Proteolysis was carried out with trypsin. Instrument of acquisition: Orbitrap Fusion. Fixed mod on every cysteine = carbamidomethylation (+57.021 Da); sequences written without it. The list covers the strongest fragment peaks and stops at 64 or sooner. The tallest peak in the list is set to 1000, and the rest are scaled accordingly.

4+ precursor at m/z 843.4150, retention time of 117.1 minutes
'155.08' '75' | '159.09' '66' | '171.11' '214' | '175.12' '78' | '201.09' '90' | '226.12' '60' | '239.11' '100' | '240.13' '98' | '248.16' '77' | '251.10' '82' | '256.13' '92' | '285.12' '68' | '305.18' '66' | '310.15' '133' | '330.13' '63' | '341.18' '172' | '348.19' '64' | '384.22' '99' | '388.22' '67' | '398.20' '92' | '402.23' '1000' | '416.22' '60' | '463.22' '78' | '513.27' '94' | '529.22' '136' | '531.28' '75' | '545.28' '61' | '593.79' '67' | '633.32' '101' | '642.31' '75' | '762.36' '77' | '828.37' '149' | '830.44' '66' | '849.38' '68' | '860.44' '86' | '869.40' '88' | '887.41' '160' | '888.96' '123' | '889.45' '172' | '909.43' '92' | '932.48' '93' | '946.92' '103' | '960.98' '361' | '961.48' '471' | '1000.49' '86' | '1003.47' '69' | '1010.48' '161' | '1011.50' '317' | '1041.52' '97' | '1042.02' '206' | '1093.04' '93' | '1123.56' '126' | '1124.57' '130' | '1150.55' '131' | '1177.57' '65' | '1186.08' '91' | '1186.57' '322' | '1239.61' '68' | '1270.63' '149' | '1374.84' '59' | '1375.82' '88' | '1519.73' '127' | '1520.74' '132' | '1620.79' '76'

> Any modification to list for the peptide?
None.

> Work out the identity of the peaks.
248.16	y2 +TK
305.18	y3 +G
402.23	y4 +P
531.28	y5 +E
830.44	y7 +LW
860.44	y14^2+
888.96	y15^2+ +G
932.48	y16^2+ +S
960.98	y17^2+ +G
1011.50	y18^2+ +T
1093.04	y19^2+ +Y
1150.55	y20^2+ +D
1186.08	y21^2+ +A
171.11	b2 +VA
887.41	b9
1000.49	b10 +I
1186.57	b12 +AD
384.22	y4-H2O
513.27	y5-H2O
240.13	b3-H2O
341.18	b4-H2O
869.40	b9-H2O
155.08	int. GP
256.13	int. PGT
463.22	int. IADY
529.22	int. PSSEQ
642.31	int. PSSEQI
159.09	immonium W
889.45	y15^2+ M+1
961.48	y17^2+ M+1

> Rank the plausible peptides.
VASTPSSEQIADYTGSGPFVFRQDLWEPGTK
ID confidence: very strong, 99%
Other possibilities: -